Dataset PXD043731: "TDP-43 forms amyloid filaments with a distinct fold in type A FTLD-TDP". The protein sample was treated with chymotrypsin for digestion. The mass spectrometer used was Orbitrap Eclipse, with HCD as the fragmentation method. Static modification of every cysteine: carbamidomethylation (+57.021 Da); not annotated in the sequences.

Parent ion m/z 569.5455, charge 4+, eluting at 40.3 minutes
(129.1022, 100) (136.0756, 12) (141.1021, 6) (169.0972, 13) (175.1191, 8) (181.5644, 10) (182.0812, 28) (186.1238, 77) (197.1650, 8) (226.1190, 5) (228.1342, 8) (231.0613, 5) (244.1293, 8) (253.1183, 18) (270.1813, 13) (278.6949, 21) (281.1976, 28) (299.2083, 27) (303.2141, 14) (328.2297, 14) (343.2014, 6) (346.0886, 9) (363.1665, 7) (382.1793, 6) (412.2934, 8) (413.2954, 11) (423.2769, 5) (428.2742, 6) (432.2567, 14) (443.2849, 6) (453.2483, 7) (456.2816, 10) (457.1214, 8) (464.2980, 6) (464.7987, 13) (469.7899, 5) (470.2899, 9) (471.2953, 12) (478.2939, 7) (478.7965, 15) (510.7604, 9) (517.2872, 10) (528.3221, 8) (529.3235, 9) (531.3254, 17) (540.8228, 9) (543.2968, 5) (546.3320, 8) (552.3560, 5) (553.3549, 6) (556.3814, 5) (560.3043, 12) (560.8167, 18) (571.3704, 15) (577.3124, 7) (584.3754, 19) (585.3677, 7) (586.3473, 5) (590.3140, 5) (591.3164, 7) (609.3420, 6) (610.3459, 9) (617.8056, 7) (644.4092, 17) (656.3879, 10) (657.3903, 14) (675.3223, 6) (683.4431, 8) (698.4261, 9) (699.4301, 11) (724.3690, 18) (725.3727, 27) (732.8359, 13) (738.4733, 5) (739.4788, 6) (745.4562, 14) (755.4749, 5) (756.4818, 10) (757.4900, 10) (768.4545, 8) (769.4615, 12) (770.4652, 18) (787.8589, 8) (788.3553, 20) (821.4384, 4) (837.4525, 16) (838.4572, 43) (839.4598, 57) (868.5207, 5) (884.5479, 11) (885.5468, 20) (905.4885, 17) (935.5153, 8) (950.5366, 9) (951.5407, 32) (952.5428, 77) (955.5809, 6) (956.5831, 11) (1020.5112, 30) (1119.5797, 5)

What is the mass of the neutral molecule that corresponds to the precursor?
That works out to 2274.153 Da: (m/z − 1.00728) × 4.

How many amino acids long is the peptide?
19 amino acid residues.

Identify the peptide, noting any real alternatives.
KKDVIVQDDDVDCTLVEKR
Probability: 99%

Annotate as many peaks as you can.
| m/z | ion |
|---|---|
| 175.12 | y1 +R |
| 303.21 | y2 +K |
| 432.26 | y3 +E |
| 531.33 | y4 +V |
| 644.41 | y5 +L |
| 745.46 | y6 +T |
| 905.49 | y7 +C |
| 453.25 | y7++ |
| 1020.51 | y8 +D |
| 510.76 | y8++ |
| 1119.58 | y9 +V |
| 617.81 | y10++ +D |
| 675.32 | y11++ +D |
| 732.84 | y12++ +D |
| 129.10 | b2++ +KK |
| 471.30 | b4 +DV |
| 584.38 | b5 +I |
| 683.44 | b6 +V |
| 787.86 | y13-H2O++ |
| 788.36 | y13-NH3++ |
| 556.38 | a5 |
| 346.09 | internal-DDD |
| 456.28 | internal-KDVI |

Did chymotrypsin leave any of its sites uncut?
Yes, 1: after L15.

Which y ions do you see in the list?
y1, y2, y3, y4, y5, y6, y7, y8, y9, y10, y11 and y12.